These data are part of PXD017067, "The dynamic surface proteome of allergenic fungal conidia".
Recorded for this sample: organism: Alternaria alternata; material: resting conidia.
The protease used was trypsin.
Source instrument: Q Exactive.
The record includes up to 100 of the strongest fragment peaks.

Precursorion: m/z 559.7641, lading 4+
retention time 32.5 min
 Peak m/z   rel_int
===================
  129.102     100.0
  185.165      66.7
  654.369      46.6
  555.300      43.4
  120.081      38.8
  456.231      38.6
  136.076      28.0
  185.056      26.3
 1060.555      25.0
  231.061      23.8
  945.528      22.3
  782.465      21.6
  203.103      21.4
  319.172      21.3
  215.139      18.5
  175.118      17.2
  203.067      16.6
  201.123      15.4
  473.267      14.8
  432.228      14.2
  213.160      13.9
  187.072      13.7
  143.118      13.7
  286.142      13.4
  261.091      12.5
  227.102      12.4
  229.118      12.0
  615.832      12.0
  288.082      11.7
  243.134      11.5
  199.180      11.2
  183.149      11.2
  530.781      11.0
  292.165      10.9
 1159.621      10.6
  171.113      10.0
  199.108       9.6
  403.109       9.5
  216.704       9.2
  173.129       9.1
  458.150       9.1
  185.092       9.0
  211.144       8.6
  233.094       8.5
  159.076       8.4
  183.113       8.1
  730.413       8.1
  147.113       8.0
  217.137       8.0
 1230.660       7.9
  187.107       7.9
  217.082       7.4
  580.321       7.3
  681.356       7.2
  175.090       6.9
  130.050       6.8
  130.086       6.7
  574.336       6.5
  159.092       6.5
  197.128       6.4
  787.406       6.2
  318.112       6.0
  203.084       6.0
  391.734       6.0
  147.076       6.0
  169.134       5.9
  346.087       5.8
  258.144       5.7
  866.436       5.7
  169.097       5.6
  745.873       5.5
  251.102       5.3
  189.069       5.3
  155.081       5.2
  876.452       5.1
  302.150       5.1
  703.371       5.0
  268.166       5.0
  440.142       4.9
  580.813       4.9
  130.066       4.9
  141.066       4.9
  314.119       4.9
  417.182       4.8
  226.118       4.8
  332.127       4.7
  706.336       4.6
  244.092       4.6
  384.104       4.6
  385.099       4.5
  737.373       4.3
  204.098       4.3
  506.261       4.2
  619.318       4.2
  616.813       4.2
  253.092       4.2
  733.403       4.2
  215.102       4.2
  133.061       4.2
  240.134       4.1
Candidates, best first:
  VIDDDGMEMAVDYKVVHGSR (0.99)
Modifications: none | Precursor mass error: -1.2 ppm | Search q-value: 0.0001 | Source protein: Translation initiation factor 5A-like N-terminal domain-containing protein (CC77DRAFT_1053084, A0A177DBV7) | Position in protein: 615-634 | Neutral mass: 2235.027 Da
Marked peaks: 185.17 (a2); 654.37 (y6); 555.30 (y5); 456.23 (y4); 136.08 (immonium Y); 1060.56 (y9); 945.53 (y8); 782.47 (y7); 319.17 (y3); 175.12 (y1); 473.27 (y8^2); 213.16 (b2); 286.14 (internal AVD); 615.83 (y11^2); 288.08 (internal DDG); 530.78 (y9^2); 1159.62 (y10); 403.11 (internal DDDG); 1230.66 (y11); 681.36 (y12^2); 318.11 (internal GME); 391.73 (y7^2); 346.09 (internal DDD); 745.87 (y13^2); 314.12 (internal EMA-H2O); 417.18 (internal MAVD); 332.13 (internal EMA); 506.26 (internal VDYK)